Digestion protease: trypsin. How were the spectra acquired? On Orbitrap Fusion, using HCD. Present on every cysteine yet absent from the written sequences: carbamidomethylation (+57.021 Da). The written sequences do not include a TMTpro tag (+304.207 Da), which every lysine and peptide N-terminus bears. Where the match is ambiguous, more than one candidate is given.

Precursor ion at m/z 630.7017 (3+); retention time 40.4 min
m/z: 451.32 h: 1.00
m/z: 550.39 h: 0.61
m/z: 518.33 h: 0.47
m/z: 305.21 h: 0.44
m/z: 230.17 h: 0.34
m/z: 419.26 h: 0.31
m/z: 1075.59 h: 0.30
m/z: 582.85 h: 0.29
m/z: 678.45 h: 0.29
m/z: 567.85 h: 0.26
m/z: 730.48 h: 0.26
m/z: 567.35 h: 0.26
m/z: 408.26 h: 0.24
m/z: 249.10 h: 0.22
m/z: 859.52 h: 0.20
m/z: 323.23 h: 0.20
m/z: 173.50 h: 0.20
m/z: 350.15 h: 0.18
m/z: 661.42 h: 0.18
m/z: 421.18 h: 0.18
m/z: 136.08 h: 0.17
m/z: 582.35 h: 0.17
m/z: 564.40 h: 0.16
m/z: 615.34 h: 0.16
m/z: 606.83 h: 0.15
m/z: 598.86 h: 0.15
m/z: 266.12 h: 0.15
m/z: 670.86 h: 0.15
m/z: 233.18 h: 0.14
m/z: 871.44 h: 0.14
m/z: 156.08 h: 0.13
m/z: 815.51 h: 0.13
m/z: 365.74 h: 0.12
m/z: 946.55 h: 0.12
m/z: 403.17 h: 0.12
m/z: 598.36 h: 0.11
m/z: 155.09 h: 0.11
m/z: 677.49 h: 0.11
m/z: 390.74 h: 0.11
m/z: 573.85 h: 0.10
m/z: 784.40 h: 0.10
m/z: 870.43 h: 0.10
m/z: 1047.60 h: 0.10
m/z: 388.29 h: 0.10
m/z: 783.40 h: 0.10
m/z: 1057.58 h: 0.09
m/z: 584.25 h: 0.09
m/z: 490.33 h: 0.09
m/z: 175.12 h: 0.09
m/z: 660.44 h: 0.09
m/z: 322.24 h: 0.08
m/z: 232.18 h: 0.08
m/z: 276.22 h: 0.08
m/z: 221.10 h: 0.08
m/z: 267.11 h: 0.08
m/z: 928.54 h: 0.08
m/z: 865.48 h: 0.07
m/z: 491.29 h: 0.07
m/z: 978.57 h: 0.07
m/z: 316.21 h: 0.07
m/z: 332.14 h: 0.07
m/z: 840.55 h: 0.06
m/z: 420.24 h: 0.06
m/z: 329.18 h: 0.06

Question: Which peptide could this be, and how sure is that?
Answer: NVLVESEHQVK 0.99

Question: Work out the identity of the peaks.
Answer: 249.10 = int. EH-H2O, 266.12 = int. HQ, 267.11 = int. EH, 305.21 = tag ion, 408.26 = y4++, 419.26 = b1, 451.32 = y1, 490.33 = a2, 518.33 = b2, 550.39 = y2, 606.83 = b8++, 660.44 = y3-H2O, 661.42 = y3-NH3, 670.86 = b9++, 678.45 = y3, 730.48 = b4, 815.51 = y4, 859.52 = b5, 928.54 = b6-H2O, 946.55 = b6, 1047.60 = a7, 1057.58 = b7-H2O, 1075.59 = b7

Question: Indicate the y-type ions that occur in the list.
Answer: y1, y2, y3 and y4.

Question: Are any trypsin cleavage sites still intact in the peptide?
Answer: No.

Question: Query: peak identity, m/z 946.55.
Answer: m/z 946.55 is identified as b6, representing the first 6 residues (NVLVES), charge 1+.